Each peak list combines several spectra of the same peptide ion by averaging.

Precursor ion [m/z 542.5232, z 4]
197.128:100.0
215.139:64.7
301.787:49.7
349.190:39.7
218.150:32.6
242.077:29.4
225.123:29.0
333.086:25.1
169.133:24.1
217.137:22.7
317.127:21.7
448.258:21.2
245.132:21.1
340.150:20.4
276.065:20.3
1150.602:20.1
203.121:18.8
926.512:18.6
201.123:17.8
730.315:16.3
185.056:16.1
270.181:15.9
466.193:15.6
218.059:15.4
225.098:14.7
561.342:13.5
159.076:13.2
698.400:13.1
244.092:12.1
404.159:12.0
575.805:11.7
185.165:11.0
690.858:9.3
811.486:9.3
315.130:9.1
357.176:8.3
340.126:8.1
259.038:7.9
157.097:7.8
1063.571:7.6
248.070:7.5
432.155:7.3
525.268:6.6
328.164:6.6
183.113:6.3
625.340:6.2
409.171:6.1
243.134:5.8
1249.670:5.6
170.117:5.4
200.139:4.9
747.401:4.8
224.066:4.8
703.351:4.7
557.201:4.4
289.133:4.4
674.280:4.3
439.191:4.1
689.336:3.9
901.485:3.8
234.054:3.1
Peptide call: ELDC[Carbamidomethyl]GVLMVSHDLHLVMAK (confidence 99%)
Modifications: carbamidomethylation on C4
Elemental formula: C93H155N25O28S3
Cleavages seen: 13 of 18
Species: Escherichia coli
Order not shown by the fragments: E1-L2, D3-V6, A18-K19
Interpreted peaks: y2-H2O at 200.139, y2-NH3 at 201.123, a2 at 215.139, y2 at 218.150, b2-H2O at 225.123, b2 at 243.134, GVL internal at 270.181, C[Carbamidomethyl]GV internal at 317.127, DC[Carbamidomethyl]G internal at 333.086, SHD internal at 340.126, b3-H2O at 340.150, y3 at 349.190, DC[Carbamidomethyl]GV internal at 432.155, VSHD internal at 439.191, y4 at 448.258, b5-H2O at 557.201, y5 at 561.342, y10 2+ at 575.805, y11 2+ at 625.340, b6 at 674.280, y12 2+ at 690.858, y6 at 698.400, y13 2+ at 747.401, y7 at 811.486, y8 at 926.512, y9 at 1063.571, y10 at 1150.602, y11 at 1249.670

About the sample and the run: Sample from Escherichia coli. Spectra were acquired by HCD fragmentation.